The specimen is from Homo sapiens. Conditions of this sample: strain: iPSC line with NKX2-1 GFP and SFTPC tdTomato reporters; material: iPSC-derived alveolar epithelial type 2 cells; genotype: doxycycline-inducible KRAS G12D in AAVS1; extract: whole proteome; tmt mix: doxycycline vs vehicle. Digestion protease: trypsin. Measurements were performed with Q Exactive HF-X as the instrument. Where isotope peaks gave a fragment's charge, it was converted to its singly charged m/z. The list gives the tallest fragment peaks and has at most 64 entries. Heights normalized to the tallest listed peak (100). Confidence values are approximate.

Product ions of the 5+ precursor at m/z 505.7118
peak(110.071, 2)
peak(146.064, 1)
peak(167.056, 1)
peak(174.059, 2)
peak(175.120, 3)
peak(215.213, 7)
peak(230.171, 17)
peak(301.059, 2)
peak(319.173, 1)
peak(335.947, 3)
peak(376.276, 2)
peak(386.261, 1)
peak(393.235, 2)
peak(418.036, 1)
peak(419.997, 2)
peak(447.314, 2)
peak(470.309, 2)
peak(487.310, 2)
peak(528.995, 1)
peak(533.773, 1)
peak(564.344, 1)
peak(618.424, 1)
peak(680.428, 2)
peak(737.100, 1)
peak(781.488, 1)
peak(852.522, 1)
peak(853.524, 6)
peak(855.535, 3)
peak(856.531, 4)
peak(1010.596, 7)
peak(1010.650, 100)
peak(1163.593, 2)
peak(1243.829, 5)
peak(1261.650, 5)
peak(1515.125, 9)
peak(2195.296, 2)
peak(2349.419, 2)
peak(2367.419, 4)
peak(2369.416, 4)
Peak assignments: 175.120: y1+ +R, 1243.829: y7+, 487.310: b3+ +(tmt)-VAS, 1010.596: y14-H2O++, 230.171: cleaved tag
Best candidate: (tmt)-VASIQGRPQDTK(tmt)PGVK(tmt)R, weak, 60%
Precursor neutral mass: 2523.523 Da